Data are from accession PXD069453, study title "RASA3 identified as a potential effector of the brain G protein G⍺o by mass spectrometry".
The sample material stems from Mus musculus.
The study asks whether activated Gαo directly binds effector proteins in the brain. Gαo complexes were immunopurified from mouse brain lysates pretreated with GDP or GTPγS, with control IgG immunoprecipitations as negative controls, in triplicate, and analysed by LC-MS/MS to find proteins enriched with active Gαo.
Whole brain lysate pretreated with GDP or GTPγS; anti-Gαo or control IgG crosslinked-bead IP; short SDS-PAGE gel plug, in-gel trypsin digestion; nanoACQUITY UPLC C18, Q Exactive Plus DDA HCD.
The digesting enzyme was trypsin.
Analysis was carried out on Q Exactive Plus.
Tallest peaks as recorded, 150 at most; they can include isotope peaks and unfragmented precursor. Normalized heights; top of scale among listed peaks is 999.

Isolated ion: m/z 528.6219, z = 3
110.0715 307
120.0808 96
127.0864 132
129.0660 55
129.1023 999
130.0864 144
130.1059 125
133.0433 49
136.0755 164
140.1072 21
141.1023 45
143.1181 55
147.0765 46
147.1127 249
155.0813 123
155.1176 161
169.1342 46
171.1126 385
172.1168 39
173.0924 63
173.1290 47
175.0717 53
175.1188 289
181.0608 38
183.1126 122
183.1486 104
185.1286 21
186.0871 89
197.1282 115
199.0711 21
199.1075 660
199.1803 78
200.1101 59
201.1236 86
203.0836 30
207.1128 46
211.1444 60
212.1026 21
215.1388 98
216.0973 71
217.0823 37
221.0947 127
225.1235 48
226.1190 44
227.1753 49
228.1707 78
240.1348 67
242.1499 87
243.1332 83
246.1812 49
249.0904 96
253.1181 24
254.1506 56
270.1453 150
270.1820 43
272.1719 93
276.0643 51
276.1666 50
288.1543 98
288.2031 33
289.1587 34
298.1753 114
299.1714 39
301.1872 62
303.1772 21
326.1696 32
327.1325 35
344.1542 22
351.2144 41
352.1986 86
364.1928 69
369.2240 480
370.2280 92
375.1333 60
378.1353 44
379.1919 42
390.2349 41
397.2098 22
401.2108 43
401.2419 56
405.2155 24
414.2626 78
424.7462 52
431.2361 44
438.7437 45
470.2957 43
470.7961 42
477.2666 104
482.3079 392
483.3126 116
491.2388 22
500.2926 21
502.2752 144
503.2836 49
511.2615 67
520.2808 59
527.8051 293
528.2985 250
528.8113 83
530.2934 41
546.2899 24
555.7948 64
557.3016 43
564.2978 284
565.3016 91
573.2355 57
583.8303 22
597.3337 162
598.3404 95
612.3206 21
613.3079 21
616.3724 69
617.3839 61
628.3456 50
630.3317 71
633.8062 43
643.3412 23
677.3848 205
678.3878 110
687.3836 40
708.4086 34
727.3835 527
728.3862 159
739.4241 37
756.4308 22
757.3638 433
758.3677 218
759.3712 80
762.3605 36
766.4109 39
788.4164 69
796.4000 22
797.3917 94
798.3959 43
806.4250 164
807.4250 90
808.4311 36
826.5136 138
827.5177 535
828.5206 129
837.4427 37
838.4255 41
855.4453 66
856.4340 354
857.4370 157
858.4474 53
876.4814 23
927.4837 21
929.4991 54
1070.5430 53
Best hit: SSLIISQQPQAQQR
Assignment confidence: fairly confident, 90%
Modified residues: none; Chemical formula: C66H114N22O23; Precursor error: +0.7 ppm; Matched intensity: 13%; Backbone bonds with an ion: 11 of 13; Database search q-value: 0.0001; Species: Mus musculus; Measured neutral mass: 1582.844 Da; Residues the ladder does not order: S6-Q7
Ion assignments: 147.08 = a2 | 175.07 = b2 | 175.12 = y1 | 270.15 = b3-H2O | 288.15 = b3 | 289.16 = b3 M+1 | 303.18 = y2 | 364.19 = y6++ | 401.24 = b4 | 431.24 = y3 | 502.28 = y4 | 613.31 = y5-NH3 | 630.33 = y5 | 727.38 = y6 | 728.39 = y6 M+1 | 838.43 = y7-NH3 | 855.45 = y7 | 1070.54 = y9